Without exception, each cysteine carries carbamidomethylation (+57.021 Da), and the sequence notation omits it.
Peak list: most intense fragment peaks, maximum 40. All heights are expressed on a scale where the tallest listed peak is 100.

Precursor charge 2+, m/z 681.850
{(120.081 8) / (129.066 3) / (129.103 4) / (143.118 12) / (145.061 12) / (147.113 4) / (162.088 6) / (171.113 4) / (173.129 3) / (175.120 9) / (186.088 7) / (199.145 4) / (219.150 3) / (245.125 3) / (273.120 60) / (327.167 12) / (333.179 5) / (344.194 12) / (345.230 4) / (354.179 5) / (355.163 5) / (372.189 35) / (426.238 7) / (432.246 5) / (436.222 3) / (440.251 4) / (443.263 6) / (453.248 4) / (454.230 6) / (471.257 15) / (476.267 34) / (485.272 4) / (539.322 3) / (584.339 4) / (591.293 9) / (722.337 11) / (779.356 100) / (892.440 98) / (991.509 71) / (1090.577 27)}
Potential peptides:
- SGQVVLGMDMGLR, 99%
PTMs: none; Bonds covered: 10 of 12; Protein match: Peptidyl-prolyl cis-trans isomerase FKBP9 (FKBP9, O95302); Organism: Homo sapiens; Precursor neutral mass: 1361.685 Da
Fragment ions: y1 = 175.120, y3 = 345.230, y4 = 476.267, y5 = 591.293, y6 = 722.337, y7 = 779.356, y8 = 892.440, y9 = 991.509, y10 = 1090.577, b2 = 145.061, b3 = 273.120, b4 = 372.189, b5 = 471.257, b6 = 584.339, b4-18 = 354.179, b4-17 = 355.163, b5-18 = 453.248, b5-17 = 454.230, a3 = 245.125, a4 = 344.194, a5 = 443.263, int. LG-28 = 143.118, int. LG = 171.113, int. GQ = 186.088, int. VV = 199.145

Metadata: Species sampled: Homo sapiens. Fragmentation: HCD.